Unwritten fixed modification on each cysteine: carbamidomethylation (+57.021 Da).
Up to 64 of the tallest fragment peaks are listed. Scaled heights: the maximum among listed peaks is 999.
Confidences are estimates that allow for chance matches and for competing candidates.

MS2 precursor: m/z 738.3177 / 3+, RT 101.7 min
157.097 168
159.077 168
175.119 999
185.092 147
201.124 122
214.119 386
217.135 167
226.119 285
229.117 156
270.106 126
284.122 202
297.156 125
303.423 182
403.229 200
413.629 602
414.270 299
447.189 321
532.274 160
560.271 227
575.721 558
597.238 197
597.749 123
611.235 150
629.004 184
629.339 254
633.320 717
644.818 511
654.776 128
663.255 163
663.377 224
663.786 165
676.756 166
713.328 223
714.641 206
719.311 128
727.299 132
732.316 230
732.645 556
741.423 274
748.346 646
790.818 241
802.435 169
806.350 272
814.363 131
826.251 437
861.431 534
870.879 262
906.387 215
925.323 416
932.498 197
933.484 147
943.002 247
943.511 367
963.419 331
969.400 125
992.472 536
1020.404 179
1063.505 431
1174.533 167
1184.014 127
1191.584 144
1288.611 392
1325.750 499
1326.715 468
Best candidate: ASENAEADVPQAMIDTELDR, carrying a calcium ion in place of two protons (+37.947 Da) at an undetermined site, probable, 90%
Protein: Trigger factor (tig, A0ABM5LZT8) | Measured neutral mass: 2211.931 Da
Ion assignments:
- 175.119: y1
- 403.229: y3
- 532.274: y4
- 633.320: y5
- 748.346: y6
- 861.431: y7
- 992.472: y8
- 1063.505: y9
- 1191.584: y10
- 1288.611: y11
- 644.818: y11++
- 806.350: y14++
- 870.879: y15++
- 906.387: y16++
- 963.419: y17++
- 714.641: y19+++
- 159.077: b2
- 826.251: b8
- 925.323: b9
- 1174.533: y10-NH3
- 270.106: b3-H2O
- 732.316: prec-H2O+++
- 732.645: prec-NH3+++
- 201.124: ID-CO internal
- 226.119: PQ internal
- 229.117: ID internal
- 297.156: PQA internal

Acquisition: Origin (species): Bacillus atrophaeus ATCC 9372. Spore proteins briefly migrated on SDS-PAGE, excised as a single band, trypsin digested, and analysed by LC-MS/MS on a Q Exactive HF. The sample: strain: ATCC 9372; material: spores; extract: SDS-PAGE single band, trypsin digest. Digestion was done with trypsin. The measurements were made on Q Exactive HF.